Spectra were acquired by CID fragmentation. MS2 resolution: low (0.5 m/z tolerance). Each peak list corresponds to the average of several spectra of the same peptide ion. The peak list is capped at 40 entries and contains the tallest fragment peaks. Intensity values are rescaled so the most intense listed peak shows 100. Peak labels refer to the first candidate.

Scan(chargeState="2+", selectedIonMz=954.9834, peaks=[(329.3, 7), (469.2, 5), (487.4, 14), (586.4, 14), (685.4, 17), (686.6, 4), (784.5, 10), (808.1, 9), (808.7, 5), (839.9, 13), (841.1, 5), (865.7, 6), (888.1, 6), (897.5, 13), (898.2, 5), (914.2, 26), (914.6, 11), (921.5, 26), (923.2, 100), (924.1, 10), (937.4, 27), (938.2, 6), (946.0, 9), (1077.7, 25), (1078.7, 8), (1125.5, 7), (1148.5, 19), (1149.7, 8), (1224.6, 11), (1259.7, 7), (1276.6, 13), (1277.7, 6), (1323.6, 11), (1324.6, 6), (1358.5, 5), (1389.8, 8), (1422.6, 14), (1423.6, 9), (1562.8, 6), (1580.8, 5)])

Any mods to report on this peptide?
Yes (oxidation on M3).

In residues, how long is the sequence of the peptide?
19 residues in total.

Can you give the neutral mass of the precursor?
With 1.00728 as the proton mass, (m/z − 1.00728) × 2 = 1907.952 Da.

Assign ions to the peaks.
329.3 -> y3, 469.2 -> y5-H2O, 487.4 -> y5, 586.4 -> y6, 685.4 -> y7, 686.6 -> y7 isotope, 784.5 -> y8, 839.9 -> y17^2 or b17^2, 897.5 -> y18^2, 921.5 -> y9, 946.0 -> prec-H2O^2, 1077.7 -> y11, 1078.7 -> y11 isotope, 1125.5 -> b11, 1148.5 -> y12, 1149.7 -> y12 isotope, 1224.6 -> b12, 1259.7 -> y13-NH3, 1276.6 -> y13, 1277.7 -> y13 isotope, 1323.6 -> b13, 1324.6 -> b13 isotope, 1389.8 -> y14, 1422.6 -> b14, 1423.6 -> b14 isotope, 1562.8 -> b16-H2O, 1580.8 -> b16

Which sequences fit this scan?
DDM[+15.9949]AALQAGVHVVVGTPGR (confidence 99%)

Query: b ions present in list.
b11, b12, b13, b14 and b16.

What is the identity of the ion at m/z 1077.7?
It is y11 at m/z 1077.7: the last 11 residues (GVHVVVGTPGR), charge 1+.